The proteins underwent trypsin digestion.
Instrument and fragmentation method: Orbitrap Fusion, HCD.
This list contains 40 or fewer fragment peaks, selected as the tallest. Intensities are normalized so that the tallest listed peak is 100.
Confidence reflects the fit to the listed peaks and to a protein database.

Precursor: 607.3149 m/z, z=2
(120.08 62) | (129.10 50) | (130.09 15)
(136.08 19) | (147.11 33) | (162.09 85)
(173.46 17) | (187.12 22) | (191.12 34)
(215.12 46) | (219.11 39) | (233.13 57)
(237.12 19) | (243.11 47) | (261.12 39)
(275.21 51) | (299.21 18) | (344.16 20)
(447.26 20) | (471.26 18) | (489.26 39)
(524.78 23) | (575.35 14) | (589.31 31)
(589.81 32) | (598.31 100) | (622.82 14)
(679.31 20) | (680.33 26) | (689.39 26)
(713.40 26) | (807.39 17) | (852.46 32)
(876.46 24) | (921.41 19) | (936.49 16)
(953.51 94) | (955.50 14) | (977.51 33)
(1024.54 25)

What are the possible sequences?
[Acetyl]-FATYNKGDKK
How sure: 85%

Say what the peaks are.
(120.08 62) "imm(F)" | (129.10 50) "y1-H2O" | (130.09 15) "y1-NH3"
(136.08 19) "imm(Y)" | (147.11 33) "y1" | (162.09 85) "a1"
(173.46 17) "?" | (187.12 22) "?" | (191.12 34) "?"
(215.12 46) "?" | (219.11 39) "?" | (233.13 57) "a2"
(237.12 19) "?" | (243.11 47) "b2-H2O" | (261.12 39) "b2"
(275.21 51) "y2" | (299.21 18) "?" | (344.16 20) "b3-H2O"
(447.26 20) "y4" | (471.26 18) "?" | (489.26 39) "?"
(524.78 23) "?" | (575.35 14) "y5" | (589.31 31) "?"
(589.81 32) "?" | (598.31 100) "precursor-H2O++" | (622.82 14) "?"
(679.31 20) "?" | (680.33 26) "?" | (689.39 26) "y6"
(713.40 26) "?" | (807.39 17) "?" | (852.46 32) "y7"
(876.46 24) "?" | (921.41 19) "b8-H2O" | (936.49 16) "y8-NH3"
(953.51 94) "y8" | (955.50 14) "?" | (977.51 33) "?"
(1024.54 25) "y9"

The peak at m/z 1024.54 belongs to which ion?
m/z 1024.54 is identified as y9, representing the last 9 residues (ATYNKGDKK), charge 1+.

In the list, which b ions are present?
b2.

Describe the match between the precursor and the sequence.
We calculate m/z 607.3142, so the error is +1.1 ppm.

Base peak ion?
m/z 598.31 represents precursor-H2O++, namely the whole peptide after loss of water.